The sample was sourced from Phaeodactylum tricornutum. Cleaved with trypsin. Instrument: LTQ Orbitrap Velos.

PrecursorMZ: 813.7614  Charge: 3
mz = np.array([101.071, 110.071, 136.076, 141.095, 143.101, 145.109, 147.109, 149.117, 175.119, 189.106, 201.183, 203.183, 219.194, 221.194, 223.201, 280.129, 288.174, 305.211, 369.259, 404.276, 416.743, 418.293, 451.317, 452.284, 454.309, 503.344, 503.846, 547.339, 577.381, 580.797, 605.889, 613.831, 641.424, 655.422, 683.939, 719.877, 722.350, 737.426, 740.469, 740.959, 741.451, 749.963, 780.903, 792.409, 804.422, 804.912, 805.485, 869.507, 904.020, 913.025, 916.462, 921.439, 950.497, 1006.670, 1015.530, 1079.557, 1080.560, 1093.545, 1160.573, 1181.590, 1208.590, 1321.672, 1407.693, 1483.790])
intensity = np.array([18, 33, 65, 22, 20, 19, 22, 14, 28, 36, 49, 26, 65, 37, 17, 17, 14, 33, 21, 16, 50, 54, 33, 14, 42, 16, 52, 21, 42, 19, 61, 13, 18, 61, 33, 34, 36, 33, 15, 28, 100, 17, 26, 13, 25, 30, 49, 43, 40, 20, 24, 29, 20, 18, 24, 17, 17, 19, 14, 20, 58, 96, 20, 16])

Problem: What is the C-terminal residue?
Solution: Phenylalanine, i.e. F.

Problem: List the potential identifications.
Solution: (itraq8)-K(itraq8)VAVFGVGDQQSYGDNF, probability 0.99

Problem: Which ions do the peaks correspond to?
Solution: y2+ 280.129, b1++ 369.259, b3++ 454.309, b4+ 1006.670, b4++ 503.846, b5++ 577.381, b6++ 605.889, b7++ 655.422, b8++ 683.939, b9++ 741.451, b10++ 805.485, b11++ 869.507, b12++ 913.025, b15++ 1080.560, b12-H2O++ 904.020, imm(Q) 101.071, imm(Y) 136.076, tag ion 305.211

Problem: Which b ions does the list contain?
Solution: b1, b3, b4, b5, b6, b7, b8, b9, b10, b11, b12 and b15.